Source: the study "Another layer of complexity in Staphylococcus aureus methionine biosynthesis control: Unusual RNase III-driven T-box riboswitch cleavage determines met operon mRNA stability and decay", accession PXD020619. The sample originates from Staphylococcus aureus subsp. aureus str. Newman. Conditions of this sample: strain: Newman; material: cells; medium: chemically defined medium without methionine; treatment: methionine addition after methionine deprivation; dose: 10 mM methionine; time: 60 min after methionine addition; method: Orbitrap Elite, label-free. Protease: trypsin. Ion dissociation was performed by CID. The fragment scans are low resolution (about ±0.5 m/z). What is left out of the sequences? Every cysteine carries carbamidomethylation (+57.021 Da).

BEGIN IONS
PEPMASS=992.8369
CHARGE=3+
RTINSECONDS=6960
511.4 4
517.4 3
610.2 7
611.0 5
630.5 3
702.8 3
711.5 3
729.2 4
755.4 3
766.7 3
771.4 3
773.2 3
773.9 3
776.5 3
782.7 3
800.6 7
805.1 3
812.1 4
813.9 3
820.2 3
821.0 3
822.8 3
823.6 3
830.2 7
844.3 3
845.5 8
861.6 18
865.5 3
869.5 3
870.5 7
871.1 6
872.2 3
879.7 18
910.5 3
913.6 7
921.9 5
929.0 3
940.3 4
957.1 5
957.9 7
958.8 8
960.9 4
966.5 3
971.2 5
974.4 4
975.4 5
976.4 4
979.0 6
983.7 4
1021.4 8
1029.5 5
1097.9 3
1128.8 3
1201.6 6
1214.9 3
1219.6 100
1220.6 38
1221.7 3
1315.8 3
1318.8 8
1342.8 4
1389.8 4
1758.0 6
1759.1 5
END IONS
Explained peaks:
630.5,b6
830.2,b16^2
879.7,b17^2
913.6,b9
1021.4,y8
1201.6,y10-H2O
1219.6,y10
1220.6,y10 M+1
1389.8,y12
1758.0,b17
1759.1,b17 M+1
Suggested sequence: LKVSTTPDASDVFIIAVPTPNNDDQYR (90%)
Modified residues: none; Explained intensity: 47%; Bonds covered: 6 of 26; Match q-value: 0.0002; Source protein: Capsular polysaccharide biosynthesis protein CapO (capO, A0A0H3K6C8); Residues: 64-90; Protein's organism: Staphylococcus aureus; Observed mass: 2975.489 Da